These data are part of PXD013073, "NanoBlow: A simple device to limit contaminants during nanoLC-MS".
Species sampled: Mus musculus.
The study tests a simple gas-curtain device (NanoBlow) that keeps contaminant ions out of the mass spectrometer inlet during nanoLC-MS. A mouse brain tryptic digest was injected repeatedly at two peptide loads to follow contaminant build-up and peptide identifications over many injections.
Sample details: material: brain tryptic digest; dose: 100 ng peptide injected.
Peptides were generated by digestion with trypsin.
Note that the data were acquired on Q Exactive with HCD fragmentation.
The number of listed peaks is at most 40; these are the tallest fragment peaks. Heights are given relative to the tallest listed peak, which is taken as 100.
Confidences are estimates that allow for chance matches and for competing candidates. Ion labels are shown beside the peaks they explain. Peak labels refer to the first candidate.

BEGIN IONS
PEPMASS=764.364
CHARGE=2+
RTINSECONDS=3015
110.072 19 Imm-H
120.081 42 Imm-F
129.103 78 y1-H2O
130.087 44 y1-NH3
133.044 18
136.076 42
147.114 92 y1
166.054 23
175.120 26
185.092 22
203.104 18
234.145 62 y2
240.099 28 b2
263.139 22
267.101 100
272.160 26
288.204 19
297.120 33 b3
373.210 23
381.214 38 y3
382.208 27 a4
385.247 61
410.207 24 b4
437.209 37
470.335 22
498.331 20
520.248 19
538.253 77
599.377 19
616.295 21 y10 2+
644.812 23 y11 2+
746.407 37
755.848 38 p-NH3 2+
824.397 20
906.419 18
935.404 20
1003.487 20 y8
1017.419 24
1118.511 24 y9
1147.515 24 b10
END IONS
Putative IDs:
  [Gln->pyro-Glu]-QQGLDENHELFSK 0.99
Elemental formula: C66H98N18O24 | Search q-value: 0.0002 | Residues whose order the peaks leave open: Q1-Q2, E6-L10